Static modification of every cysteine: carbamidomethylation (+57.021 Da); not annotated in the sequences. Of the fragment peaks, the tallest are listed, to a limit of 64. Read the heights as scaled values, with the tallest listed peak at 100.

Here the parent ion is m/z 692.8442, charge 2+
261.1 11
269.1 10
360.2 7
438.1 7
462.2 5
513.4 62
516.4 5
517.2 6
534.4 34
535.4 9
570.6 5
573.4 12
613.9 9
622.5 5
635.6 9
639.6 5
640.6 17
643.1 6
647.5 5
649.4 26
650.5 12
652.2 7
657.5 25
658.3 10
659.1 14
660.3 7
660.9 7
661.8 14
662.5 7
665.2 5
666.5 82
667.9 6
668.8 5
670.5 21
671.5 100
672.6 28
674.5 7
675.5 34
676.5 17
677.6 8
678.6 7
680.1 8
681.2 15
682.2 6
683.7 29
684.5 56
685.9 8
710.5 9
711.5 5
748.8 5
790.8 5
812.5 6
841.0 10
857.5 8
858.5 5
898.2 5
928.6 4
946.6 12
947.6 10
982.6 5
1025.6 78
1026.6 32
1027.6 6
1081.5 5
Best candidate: (carb)-GCVPAFHGIVER
Conf.: 0.75
Also possible: -
Fragment matches:
m/z 516.4: y4+
m/z 573.4: y5+
m/z 710.5: y6+
m/z 857.5: y7+
m/z 928.6: y8+
m/z 1025.6: y9+
m/z 513.4: y9++
m/z 643.1: y11++
m/z 261.1: b2+
m/z 360.2: b3+
m/z 675.5: b6+
m/z 812.5: b7+
m/z 982.6: b9+
m/z 1081.5: b10+
m/z 657.5: b6-H2O+
m/z 683.7: prec-H2O++
m/z 658.3: b6-H2O+ isotope
m/z 676.5: b6+ isotope
m/z 858.5: y7+ isotope
m/z 1026.6: y9+ isotope

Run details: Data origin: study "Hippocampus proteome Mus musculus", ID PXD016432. The biological material was derived from Mus musculus. The proteins had been digested by trypsin. Fragmentation: CID; instrument: Orbitrap Fusion ETD. Expect fragment mass errors of up to 0.5 m/z.